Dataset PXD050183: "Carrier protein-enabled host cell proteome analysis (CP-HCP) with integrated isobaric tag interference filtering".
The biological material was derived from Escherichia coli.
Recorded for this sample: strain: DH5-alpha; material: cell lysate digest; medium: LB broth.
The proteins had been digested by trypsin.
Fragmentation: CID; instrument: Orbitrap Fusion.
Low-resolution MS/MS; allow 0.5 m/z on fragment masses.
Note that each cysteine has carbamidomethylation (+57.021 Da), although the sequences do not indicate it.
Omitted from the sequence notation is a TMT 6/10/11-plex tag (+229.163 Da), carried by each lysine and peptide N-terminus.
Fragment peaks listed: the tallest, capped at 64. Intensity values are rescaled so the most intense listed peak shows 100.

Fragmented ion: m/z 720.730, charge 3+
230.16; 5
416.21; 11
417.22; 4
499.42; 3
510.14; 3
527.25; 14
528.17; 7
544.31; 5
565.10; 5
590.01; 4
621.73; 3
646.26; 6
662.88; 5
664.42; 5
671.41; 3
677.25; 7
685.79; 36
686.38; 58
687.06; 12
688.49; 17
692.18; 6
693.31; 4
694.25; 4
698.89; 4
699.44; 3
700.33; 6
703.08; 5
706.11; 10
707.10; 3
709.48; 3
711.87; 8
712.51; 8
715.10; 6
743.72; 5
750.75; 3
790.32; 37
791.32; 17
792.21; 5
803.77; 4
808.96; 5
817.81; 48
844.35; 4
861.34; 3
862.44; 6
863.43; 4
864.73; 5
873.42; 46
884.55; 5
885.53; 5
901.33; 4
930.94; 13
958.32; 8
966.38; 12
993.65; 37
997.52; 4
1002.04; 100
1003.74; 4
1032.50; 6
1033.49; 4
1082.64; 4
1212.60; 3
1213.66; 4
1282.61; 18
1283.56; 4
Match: ADGAMDAGNMLKPALAR - 99%
Modified residues: only the fixed ones
Share of listed intensity explained: 49%
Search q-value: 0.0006
Protein: Chaperone protein ClpB (clpB, P63285)
Neutral mass: 2159.168 Da
Peak annotations:
y11++	686.38
b12++	817.81
y15++	873.42
b6	790.32
b16++	993.65
y10-NH3	1282.61
b6 isotope	791.32
y5	527.25
y16++	930.94
b2	416.21
b15++	958.32
b9	1032.50
y6	884.55
b4	544.31
y8++	565.10
b2 isotope	417.22
y7	997.52
y10-NH3 isotope	1283.56
b9 isotope	1033.49
b7	861.34